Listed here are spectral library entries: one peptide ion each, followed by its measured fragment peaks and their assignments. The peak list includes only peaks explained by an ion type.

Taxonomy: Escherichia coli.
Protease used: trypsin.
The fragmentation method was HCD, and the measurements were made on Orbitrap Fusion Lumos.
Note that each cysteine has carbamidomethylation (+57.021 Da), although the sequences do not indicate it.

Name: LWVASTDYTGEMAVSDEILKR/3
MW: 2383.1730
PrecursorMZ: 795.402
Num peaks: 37
159.092 4 Imm-W
175.119 5 y1
258.161 3 internal WV-CO
272.177 29 a2
286.156 2 internal WV
300.172 77 b2
357.194 3 internal WVA
399.241 19 b3
416.299 3 y3
442.280 4 a4
470.278 7 b4
557.310 2 b5
658.427 4 y5
674.355 2 y12++
695.680 2 y19+++
724.877 4 y13++
757.707 2 y20+++
773.455 2 y6
789.394 6 prec-H2O+++
806.409 5 y14++
806.910 6 y14++ M+1
860.486 14 y7
863.922 8 y15++
914.446 17 y16++
948.957 4 y17-H2O++
957.962 42 y17++
959.555 9 y8
984.475 3 y18-H2O++
993.481 83 y18++
1030.592 10 y9
1034.010 5 y19-H2O++
1043.015 100 y19++
1136.056 4 y20++
1161.633 9 y10
1290.676 3 y11
1347.698 11 y12
1448.745 6 y13
ID confidence: secure

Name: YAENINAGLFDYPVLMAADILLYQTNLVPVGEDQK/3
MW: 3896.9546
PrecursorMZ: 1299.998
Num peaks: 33
275.172 2 y2
390.199 4 y3
478.195 1 b4
498.221 2 internal PVGED
563.284 1 a5
576.264 10 y5
591.279 3 b5
626.280 1 internal PVGEDQ
705.322 1 b6
754.376 3 y7-H2O
759.333 2 b7-NH3
772.386 100 y7
776.360 4 b7
816.356 1 b8-NH3
871.455 11 y8
929.440 2 b9-NH3
946.466 6 b9
984.539 3 y9
1093.533 3 b10
1098.582 5 y10
1199.630 6 y11
1208.562 4 b11
1294.327 2 prec-NH3+++
1310.666 1 y12-NH3
1327.689 4 y12
1354.602 3 b12-NH3
1371.625 8 b12
1490.753 6 y13
1567.747 3 b14
1603.839 2 y14
1680.833 2 b15
1716.922 1 y15
1811.875 2 b16
ID confidence: secure